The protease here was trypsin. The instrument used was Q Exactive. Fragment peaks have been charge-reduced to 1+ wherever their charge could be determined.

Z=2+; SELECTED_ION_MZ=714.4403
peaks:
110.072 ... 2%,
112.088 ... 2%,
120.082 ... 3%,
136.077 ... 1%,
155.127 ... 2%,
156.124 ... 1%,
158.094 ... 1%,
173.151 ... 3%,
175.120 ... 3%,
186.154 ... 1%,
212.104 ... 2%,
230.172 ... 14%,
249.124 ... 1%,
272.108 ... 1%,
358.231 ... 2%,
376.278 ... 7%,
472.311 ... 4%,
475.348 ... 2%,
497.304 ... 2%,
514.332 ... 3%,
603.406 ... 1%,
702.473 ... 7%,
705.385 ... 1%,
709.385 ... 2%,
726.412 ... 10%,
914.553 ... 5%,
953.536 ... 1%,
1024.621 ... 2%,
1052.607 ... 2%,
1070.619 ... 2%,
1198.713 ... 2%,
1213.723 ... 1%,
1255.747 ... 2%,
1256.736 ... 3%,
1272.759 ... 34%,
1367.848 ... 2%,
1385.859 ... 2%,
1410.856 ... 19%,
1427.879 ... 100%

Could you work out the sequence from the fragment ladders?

At charge 2+, a precursor m/z of 714.4403 gives a neutral mass of 1426.866 Da.

y series, read from the C-terminus, starting from water plus a proton (19.018):
y1 376.278: +357.260 = K(+229.16)
y2 475.348: +99.070 = V
y3 603.406: +128.058 = Q
y4 702.473: +99.067 = V
y6 914.553: +212.080 = possibly D + P (order not shown)
From the final y ion to the full peptide (MH+): 513.32 = possibly Q + R, after taking off the terminal +229.16 (order not shown)

The b series is read from the N-terminus and starts from a proton (1.007):
b1 358.231: +357.224 = Q with the terminal +229.16
b2 514.332: +156.101 = R
b4 726.412: +212.080 = possibly D + P (order not shown)
b6 953.536: +227.124 = possibly A + R, or L/I + N, or Q + V (order not shown)
b7 1052.607: +99.071 = V
What remains between the final b ion and the whole peptide (MH+, less water)? 357.26 = K(+229.16)

What the steps support is [TMT6plex]-QR(212.080 Da)VQVK[TMT6plex]; they leave the rest open.

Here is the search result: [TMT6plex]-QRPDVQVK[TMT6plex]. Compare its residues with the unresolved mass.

212.080 Da is PD, whose residues add up to 212.080.
Whole peptide: calculated 1426.866 Da, measured 1426.866.

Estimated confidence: 0.99
Explained peaks: [(112.09, "Imm-R-NH3"), (230.17, "whole tag"), (358.23, "b1"), (376.28, "y1"), (475.35, "y2"), (497.30, "b2-NH3"), (514.33, "b2"), (603.41, "y3"), (702.47, "y4"), (709.39, "b4-NH3"), (726.41, "b4"), (914.55, "y6"), (953.54, "b6"), (1052.61, "b7"), (1427.88, "prec")]